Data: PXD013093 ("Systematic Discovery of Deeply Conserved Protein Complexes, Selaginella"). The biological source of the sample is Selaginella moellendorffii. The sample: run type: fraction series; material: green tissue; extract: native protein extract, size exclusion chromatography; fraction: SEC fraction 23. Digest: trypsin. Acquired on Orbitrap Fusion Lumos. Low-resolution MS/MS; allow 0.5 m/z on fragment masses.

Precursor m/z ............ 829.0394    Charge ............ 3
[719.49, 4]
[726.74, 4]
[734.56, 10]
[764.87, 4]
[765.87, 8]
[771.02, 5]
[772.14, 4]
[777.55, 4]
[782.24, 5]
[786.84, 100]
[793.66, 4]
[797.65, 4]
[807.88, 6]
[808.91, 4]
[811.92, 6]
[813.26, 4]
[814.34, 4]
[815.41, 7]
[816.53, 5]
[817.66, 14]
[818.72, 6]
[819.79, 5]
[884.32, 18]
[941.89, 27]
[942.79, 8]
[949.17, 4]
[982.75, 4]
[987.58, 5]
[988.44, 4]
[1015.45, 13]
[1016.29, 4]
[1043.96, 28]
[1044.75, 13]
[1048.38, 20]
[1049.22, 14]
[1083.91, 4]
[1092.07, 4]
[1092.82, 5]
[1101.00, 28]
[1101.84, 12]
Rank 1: DGLNGFDLGQQTQESYFHTGDR
P(correct): 0.90
Calculated mass: 2484.0942 Da; Order taken from the database: D1-N4, F6-D7, L8-R22
Assigned peaks: 786.84 is b15-H2O²⁺; 1043.96 is y18²⁺; 941.89 is y16²⁺ or b17-H2O²⁺; 884.32 is y15²⁺; 1015.45 is y17²⁺